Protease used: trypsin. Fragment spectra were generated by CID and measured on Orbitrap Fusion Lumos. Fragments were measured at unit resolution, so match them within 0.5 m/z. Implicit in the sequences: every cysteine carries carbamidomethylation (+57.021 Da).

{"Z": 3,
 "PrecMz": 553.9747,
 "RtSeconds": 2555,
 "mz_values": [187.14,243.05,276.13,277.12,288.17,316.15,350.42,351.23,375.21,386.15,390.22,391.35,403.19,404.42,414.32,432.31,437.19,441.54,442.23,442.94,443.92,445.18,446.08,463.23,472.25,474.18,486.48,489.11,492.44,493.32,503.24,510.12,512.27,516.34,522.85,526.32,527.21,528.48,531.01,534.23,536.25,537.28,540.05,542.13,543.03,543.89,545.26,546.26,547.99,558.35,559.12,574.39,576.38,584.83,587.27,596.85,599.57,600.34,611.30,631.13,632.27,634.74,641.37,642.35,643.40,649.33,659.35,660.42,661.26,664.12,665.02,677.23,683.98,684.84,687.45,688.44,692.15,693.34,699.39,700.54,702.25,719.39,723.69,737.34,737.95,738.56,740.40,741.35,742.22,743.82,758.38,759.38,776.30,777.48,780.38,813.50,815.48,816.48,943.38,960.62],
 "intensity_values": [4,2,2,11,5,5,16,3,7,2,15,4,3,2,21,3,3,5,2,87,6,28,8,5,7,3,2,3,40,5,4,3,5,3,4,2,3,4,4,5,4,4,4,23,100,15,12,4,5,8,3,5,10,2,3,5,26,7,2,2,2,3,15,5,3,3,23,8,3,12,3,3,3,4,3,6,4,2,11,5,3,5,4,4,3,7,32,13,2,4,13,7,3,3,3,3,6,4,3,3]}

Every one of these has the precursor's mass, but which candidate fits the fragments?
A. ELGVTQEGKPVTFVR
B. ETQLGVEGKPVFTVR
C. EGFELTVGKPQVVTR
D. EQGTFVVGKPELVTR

Option C, EGFELTVGKPQVVTR. Per candidate, the matched b and y ions number 5 for A, 5 for B, 20 for C and 8 for D.

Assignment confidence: near certain, 99%
Peak assignments: 543.03 -> y10^2 | 442.94 -> y8^2 | 492.44 -> y9^2 | 445.18 -> b4-H2O | 599.57 -> y11^2 | 659.35 -> b6-H2O | 414.32 -> y7^2 | 350.42 -> y6^2 | 758.38 -> b7-H2O | 664.12 -> y12^2 | 699.39 -> y6 | 576.38 -> b5 | 660.42 -> b6-H2O 13C | 446.08 -> b4-H2O 13C | 759.38 -> b7-H2O 13C | 375.21 -> y3 | 463.23 -> b4 | 700.54 -> y6 13C | 187.14 -> b2 | 677.23 -> b6 | 776.30 -> b7 | 276.13 -> y2